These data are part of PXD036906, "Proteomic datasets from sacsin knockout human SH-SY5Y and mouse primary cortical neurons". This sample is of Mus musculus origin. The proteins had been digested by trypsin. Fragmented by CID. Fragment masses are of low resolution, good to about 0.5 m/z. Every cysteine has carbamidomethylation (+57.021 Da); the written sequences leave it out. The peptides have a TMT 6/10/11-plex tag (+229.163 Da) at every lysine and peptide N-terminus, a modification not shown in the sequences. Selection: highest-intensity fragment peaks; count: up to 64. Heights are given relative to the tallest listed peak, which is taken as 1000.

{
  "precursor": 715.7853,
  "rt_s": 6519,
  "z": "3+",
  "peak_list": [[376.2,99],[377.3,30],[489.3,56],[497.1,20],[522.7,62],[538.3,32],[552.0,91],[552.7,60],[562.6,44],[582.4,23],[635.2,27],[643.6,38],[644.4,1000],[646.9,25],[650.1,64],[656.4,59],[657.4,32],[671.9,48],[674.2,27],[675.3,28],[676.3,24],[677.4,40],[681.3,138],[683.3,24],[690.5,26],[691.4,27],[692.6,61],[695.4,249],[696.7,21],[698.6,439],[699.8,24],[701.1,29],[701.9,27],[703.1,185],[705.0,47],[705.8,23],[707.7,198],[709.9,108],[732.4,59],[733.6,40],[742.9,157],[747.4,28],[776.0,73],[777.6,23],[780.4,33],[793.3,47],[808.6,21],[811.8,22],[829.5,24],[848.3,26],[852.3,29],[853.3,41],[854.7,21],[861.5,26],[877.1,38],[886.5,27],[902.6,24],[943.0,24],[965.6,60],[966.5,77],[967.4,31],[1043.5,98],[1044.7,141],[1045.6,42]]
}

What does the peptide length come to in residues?
The peptide has 16 residues.

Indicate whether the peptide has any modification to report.
Modifications to report: none.

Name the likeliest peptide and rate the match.
  ITLVPVLHPVDGLSVK - 0.99

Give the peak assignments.
376.2 y1, 377.3 y1 isotope, 552.0 b8 2+, 656.4 b4, 698.6 b11-H2O 2+, 707.7 b11 2+, 709.9 precursor-H2O 3+, 732.4 y5, 965.6 b7, 1043.5 y8

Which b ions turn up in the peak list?
b4, b7, b8 and b11.

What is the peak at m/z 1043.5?
The peak at m/z 1043.5 is y8: the last 8 residues (PVDGLSVK), charge 1+.